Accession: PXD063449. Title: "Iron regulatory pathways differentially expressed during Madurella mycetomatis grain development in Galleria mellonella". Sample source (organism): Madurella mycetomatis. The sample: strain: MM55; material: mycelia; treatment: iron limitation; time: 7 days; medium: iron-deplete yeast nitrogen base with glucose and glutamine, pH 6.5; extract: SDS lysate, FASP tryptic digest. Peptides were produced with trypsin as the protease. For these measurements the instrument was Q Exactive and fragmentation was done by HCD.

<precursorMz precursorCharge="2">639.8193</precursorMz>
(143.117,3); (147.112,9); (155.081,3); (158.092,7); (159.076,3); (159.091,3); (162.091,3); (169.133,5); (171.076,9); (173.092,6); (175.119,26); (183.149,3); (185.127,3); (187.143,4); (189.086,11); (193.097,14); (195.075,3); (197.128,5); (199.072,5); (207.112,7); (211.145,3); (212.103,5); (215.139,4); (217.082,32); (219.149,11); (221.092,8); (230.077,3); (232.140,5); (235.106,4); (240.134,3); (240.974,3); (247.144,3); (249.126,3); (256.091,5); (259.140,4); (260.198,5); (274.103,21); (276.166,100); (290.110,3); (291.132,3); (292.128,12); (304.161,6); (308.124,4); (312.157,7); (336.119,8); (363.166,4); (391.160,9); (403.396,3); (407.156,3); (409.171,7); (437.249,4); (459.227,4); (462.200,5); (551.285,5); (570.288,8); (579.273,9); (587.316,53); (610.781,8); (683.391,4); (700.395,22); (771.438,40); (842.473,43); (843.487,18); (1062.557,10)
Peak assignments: [(175.119, "y1"), (276.166, "y2"), (587.316, "y5"), (700.395, "y6"), (771.438, "y7"), (842.473, "y8"), (1062.557, "y10"), (217.082, "b2"), (274.103, "b3"), (158.092, "y1-NH3"), (259.140, "y2-NH3"), (570.288, "y5-NH3"), (199.072, "b2-H2O"), (256.091, "b3-H2O"), (189.086, "a2"), (169.133, "internal-PV-CO"), (183.149, "internal-LP-CO"), (185.127, "internal-AL"), (193.097, "internal-GY-CO"), (197.128, "internal-PV"), (207.112, "internal-YA-CO"), (211.145, "internal-LP"), (221.092, "internal-GY"), (235.106, "internal-YA"), (292.128, "internal-GYA"), (312.157, "internal-PVD"), (336.119, "internal-DGY"), (363.166, "internal-GYAA"), (407.156, "internal-DGYA")]
Top candidate: TDGYAALPVDTR, 0.99
Molecular formula: C55H87N15O20 | Calculated mass: 1277.6252 Da | Precursor mass error: -0.9 ppm | Backbone bonds with an ion: 8 of 11 | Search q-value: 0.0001 | From protein: Anthranilate synthase component 1 (MMYC01_203899, A0A175WBT2) | Neutral mass: 1277.624 Da